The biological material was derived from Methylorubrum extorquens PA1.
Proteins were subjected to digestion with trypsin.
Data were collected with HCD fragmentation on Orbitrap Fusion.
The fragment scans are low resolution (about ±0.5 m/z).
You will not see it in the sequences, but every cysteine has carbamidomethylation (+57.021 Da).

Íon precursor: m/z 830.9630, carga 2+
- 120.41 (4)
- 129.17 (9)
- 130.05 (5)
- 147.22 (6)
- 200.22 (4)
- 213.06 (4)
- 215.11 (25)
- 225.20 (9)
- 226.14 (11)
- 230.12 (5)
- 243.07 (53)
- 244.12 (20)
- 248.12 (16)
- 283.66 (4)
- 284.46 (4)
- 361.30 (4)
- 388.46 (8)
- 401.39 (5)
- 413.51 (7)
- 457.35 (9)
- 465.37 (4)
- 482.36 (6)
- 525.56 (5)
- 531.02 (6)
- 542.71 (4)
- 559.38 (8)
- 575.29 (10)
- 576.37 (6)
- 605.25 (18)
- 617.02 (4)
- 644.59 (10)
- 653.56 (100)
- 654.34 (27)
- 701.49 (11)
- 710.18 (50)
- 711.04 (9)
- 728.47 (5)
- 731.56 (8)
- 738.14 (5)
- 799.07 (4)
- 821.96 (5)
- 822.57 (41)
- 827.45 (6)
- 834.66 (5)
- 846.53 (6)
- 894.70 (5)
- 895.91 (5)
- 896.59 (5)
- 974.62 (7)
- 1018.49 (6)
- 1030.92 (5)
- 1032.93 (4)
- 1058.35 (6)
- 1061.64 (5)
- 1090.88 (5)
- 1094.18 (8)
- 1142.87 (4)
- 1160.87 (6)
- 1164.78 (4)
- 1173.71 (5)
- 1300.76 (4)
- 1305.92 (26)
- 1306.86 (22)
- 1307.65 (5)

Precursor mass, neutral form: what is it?
That works out to 1659.911 Da: (m/z − 1.00728) × 2.

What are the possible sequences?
{"EIIPDAKYGDVVLTK": "firm"}

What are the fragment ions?
129.17: y1-H2O, 147.22: y1, 215.11: a2, 225.20: b2-H2O, 226.14: b2-NH3, 230.12: y2-H2O, 243.07: b2, 248.12: y2, 361.30: y3, 559.38: y5, 605.25: y11++, 644.59: y12-H2O++, 653.56: y12++, 710.18: y13++, 731.56: y7, 821.96: parent-H2O++, 1173.71: a11, 1300.76: b12, 1305.92: y12, 1306.86: y12 iso1